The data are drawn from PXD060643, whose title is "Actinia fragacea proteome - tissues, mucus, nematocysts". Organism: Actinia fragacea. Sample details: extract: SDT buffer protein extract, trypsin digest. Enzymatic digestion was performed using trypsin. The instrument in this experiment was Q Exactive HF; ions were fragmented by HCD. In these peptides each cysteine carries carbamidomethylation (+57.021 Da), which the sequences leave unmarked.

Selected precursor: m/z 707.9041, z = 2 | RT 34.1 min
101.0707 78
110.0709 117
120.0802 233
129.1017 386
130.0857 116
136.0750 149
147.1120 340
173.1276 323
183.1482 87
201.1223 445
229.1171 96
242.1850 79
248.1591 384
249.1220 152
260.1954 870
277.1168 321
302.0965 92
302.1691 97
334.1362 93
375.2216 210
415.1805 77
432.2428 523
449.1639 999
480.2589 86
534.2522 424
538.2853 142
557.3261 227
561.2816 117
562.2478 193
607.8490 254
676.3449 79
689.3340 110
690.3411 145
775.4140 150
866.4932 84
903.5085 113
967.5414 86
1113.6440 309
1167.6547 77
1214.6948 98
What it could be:
- TVTPIKVDVVDTK - strong
PTMs: none; Intensity explained: 38%; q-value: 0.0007; Protein match: Proteasome subunit beta (LOC116296187, A0A6P8I530); Measured neutral mass: 1413.794 Da; Stretches of unproven order: T1-V2, P4-I5, D8-D11
Fragment assignments:
147.1120: y1+
248.1591: y2+
676.3449: y6+
775.4140: y7+
903.5085: y8+
1113.6440: y10+
557.3261: y10++
1214.6948: y11+
607.8490: y11++
201.1223: b2+
302.1691: b3+
1167.6547: b11+
129.1017: y1-H2O+
130.0857: y1-NH3+
173.1276: a2+